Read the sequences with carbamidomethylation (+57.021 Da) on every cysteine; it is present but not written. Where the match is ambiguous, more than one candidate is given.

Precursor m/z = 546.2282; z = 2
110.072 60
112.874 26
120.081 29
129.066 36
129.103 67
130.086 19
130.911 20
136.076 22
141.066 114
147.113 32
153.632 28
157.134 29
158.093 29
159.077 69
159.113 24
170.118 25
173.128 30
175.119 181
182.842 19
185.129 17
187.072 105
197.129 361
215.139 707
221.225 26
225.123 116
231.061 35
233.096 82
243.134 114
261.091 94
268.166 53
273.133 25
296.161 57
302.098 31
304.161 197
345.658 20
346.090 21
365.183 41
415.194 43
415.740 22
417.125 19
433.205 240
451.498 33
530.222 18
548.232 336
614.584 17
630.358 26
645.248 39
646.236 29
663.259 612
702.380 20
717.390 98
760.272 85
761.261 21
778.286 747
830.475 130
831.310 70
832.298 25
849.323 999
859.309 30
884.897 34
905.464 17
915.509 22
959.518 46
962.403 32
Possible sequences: {"ELADDDEER": "99%"}
PTMs: none; Elemental formula: C42H66N12O22; Mass error: +0.4 ppm; Share of listed intensity explained: 74%; Measured neutral mass: 1090.442 Da; Cleavage: one end was not made by the enzyme; Order taken from the database: none
Marked peaks:
mz,ion
175.119,y1 +R
304.161,y2 +E
433.205,y3 +E
548.232,y4 +D
663.259,y5 +D
778.286,y6 +D
849.323,y7 +A
962.403,y8 +L
243.134,b2 +EL
158.093,y1-NH3
415.194,y3-H2O
530.222,y4-H2O
645.248,y5-H2O
646.236,y5-NH3
760.272,y6-H2O
761.261,y6-NH3
831.310,y7-H2O
832.298,y7-NH3
225.123,b2-H2O
296.161,b3-H2O
215.139,a2
157.134,int LA-CO
159.077,int AD-CO
185.129,int LA
187.072,int AD
231.061,int DD
302.098,int ADD
346.090,int DDD
417.125,int ADDD

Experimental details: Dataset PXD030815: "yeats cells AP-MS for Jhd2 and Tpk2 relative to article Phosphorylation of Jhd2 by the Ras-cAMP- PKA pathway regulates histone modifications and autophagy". The sample was prepared from Saccharomyces cerevisiae. Conditions of this sample: material: affinity-purified protein complexes from cell lysate; medium: YPD rich medium; time: grown to OD600 1.0; extract: anti-FLAG or IgG bead affinity purification, on-bead trypsin digest. For digestion, trypsin was used. Tandem mass spectra were obtained on Q Exactive HF by means of HCD fragmentation.